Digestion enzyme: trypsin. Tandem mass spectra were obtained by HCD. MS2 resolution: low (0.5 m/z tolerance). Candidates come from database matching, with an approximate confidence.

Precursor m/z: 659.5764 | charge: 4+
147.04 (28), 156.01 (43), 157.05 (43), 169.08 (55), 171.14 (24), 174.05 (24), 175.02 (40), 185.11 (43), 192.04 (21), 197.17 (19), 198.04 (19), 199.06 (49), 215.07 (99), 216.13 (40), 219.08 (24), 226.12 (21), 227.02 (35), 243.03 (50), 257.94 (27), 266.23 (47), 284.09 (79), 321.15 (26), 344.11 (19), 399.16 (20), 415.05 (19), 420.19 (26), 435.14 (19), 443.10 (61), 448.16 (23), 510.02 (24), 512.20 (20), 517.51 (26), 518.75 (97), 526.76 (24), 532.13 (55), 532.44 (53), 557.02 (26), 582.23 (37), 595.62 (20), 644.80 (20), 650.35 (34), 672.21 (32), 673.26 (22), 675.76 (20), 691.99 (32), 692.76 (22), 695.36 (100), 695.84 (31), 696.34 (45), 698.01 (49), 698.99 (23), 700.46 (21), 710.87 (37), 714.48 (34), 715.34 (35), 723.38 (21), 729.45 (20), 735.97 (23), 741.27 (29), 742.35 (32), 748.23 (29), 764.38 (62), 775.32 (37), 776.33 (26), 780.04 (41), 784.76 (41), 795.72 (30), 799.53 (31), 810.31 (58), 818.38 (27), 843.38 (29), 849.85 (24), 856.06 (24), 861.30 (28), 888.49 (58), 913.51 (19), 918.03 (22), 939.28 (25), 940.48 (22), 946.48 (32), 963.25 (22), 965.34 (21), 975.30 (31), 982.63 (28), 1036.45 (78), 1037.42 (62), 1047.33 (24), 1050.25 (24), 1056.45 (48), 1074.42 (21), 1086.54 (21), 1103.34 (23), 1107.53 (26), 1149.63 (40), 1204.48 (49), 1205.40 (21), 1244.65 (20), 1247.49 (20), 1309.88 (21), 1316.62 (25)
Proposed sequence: SPVFLYEDH[Carbamidomethyl]TGKPAPEDYPLFR
Chance of being right: 40%
Other candidates: SPVFLYEDHTGK[Carbamidomethyl]PAPEDYPLFR (15%); SPVFLYED[Carbamidomethyl]HTGKPAPEDYPLFR (10%); SPVFLYE[Carbamidomethyl]DHTGKPAPEDYPLFR (10%)
The peaks do not settle the modification site.
Measured neutral mass: 2634.276 Da
What each peak is for the leading candidate: {"y(1)": 175.02, "b(2)": 185.11, "b(3)": 284.09, "y(3)": 435.14, "y(4)": 532.13, "y(5)": 695.36, "y(12)^2": 695.84, "y(17)^3": 698.01, "y(18)^3": 735.97, "y(19)^3": 784.76, "y(6)": 810.31, "b(7)-H2O": 818.38, "y(14)^2": 843.38, "b(16)^2": 913.51, "y(7)": 939.28, "y(16)^2": 965.34, "y(8)": 1036.45, "y(8) isotope": 1037.42, "y(18)^2": 1103.34, "y(9)": 1107.53, "y(10)": 1204.48, "y(10) isotope": 1205.40}